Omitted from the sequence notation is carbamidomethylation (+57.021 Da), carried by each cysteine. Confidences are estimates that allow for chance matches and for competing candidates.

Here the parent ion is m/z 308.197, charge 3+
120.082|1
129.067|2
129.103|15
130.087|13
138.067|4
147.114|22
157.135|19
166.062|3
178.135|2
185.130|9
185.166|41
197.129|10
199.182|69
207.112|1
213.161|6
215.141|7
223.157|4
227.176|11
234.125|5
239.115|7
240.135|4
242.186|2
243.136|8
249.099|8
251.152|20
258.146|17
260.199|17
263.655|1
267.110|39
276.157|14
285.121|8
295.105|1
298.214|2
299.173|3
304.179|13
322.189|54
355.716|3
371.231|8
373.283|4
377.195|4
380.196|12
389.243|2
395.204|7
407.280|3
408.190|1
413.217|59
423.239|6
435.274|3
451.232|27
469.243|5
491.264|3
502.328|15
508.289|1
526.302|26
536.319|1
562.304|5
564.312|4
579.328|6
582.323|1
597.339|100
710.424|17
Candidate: VLIALHEK
How sure: 0.99
Also possible: none
Elemental formula: C43H75N11O11 | Calculated mass: 921.5648 Da | Neutral mass: 921.569 Da
Peak annotations: 129.103 -> y1-H2O, 130.087 -> y1-NH3, 147.114 -> y1, 157.135 -> int. IA-CO, 185.130 -> int. IA, 185.166 -> a2, 199.182 -> int. LI-CO, 207.112 -> y3^2, 213.161 -> b2, 223.157 -> int. LH-CO, 227.176 -> int. LI, 239.115 -> int. HE-CO, 249.099 -> int. HE-H2O, 251.152 -> int. LH, 258.146 -> y2-H2O, 263.655 -> y4^2, 267.110 -> int. HE, 276.157 -> y2, 298.214 -> int. LIA, 299.173 -> y5^2, 322.189 -> int. ALH, 355.716 -> y6^2, 380.196 -> int. LHE, 395.204 -> y3-H2O, 413.217 -> y3, 435.274 -> int. IALH, 451.232 -> int. ALHE, 508.289 -> y4-H2O, 526.302 -> y4, 579.328 -> y5-H2O, 597.339 -> y5, 710.424 -> y6

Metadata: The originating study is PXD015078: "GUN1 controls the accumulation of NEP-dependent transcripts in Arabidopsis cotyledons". Biological source: Arabidopsis thaliana. Recorded for this sample: strain: Col-0; genotype: wild type; material: seedlings (cotyledons); treatment: lincomycin; time: 6 days after sowing; extract: soluble protein fraction. Protease for the digest: trypsin. The mass spectrometer was Q Exactive.